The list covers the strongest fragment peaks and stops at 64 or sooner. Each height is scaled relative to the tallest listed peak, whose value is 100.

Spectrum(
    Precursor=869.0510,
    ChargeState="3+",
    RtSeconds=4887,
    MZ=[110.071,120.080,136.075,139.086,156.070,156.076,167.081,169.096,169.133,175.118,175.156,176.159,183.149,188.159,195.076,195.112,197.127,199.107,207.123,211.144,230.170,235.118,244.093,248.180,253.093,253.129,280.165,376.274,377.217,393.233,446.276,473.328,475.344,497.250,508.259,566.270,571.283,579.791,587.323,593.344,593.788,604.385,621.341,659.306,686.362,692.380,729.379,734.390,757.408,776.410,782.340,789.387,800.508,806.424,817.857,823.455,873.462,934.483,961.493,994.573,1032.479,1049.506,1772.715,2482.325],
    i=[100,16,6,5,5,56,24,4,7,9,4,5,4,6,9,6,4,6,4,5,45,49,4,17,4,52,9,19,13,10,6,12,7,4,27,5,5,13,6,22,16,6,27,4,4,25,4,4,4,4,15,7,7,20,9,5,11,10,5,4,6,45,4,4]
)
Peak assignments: 156.076 -> y1 +H | 253.129 -> y2 +P | 497.250 -> y4 +PF | 393.233 -> b1 +[TMT6plex]-Y | 508.259 -> b2 +D | 621.341 -> b3 +L | 692.380 -> b4 +A | 806.424 -> b5 +N | 934.483 -> b6 +Q | 1049.506 -> b7 +D | 593.788 -> b8++ +H | 659.306 -> b9++ +M | 782.340 -> b11++ +MD | 817.857 -> b12++ +A | 235.118 -> y2-H2O | 566.270 -> y5-H3PO4 | 776.410 -> y7-H3PO4 | 873.462 -> y8-H3PO4 | 1032.479 -> b7-NH3 | 593.344 -> a3 | 169.096 -> int. AP | 183.149 -> int. PL-CO | 195.112 -> int. PP | 211.144 -> int. PL | 244.093 -> int. QD | 253.093 -> int. DH | 110.071 -> H immonium | 120.080 -> F immonium | 136.075 -> Y immonium | 230.170 -> tag ion
Ranking:
* [TMT6plex]-YDLANQDHMMDAPPLS[Phospho]PFPH	almost certain, 99%
Molecular formula: C110[13C]4H167N27[15N]O36PS2 | Precursor mass error: -2.7 ppm | Matched intensity: 71% | Bond coverage: 14 of 19 | Taxon: Homo sapiens | Neutral mass: 2604.131 Da | Cleavage: one end was not made by the enzyme

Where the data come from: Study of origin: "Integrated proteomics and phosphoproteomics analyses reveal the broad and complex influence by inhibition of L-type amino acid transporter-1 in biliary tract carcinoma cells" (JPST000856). Organism: Homo sapiens. Recorded for this sample: strain: KKU-213; material: biliary tract cancer cells; extract: IMAC phosphopeptide enrichment. Proteolytic enzyme: trypsin. The measurements were made on Q Exactive.